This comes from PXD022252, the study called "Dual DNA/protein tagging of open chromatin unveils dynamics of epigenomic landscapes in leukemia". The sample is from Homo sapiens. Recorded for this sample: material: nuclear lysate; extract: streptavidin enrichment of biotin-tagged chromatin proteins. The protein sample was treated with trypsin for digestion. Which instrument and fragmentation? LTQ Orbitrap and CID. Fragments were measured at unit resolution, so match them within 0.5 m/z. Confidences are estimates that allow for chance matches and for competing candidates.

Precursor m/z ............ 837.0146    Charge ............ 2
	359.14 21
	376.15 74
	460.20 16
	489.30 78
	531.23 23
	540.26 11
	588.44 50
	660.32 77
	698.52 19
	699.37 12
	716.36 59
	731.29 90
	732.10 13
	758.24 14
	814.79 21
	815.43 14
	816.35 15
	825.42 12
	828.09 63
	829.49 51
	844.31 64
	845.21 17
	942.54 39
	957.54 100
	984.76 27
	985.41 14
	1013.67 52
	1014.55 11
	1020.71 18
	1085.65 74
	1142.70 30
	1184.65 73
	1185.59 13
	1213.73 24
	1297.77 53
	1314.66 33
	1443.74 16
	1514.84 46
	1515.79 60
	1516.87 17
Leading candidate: (+229.16)-ETAEALLQVLK(+229.16) 99%
Mods: a TMT 6/10/11-plex tag on the N-terminus and a TMT 6/10/11-plex tag on K11
Elemental formula: C70[13C]8H135N15[15N]2O22
Mass error: -1.8 ppm
Matched intensity: 80%
Backbone bonds with an ion: 10 of 10
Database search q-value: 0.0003
From protein: Methylenetetrahydrofolate reductase (NADPH) (MTHFR, P42898)
Position in protein: 520-530
Protein's organism: Homo sapiens
Residues whose order the peaks leave open: none
Marked peaks: y1 (376.15); y2 (489.30); y3 (588.44); y4 (716.36); y5 (829.49); y6 (942.54); y7 (1013.67); y8 (1142.70); y9 (1213.73); y10 (1314.66); b1 (359.14); b2 (460.20); b3 (531.23); b4 (660.32); b5 (731.29); b6 (844.31); b7 (957.54); b8 (1085.65); b9 (1184.65); b10 (1297.77); y4-H2O (698.52); p-H2O^2 (828.09); b5 M+1 (732.10); b6 M+1 (845.21); y7 M+1 (1014.55); b9 M+1 (1185.59)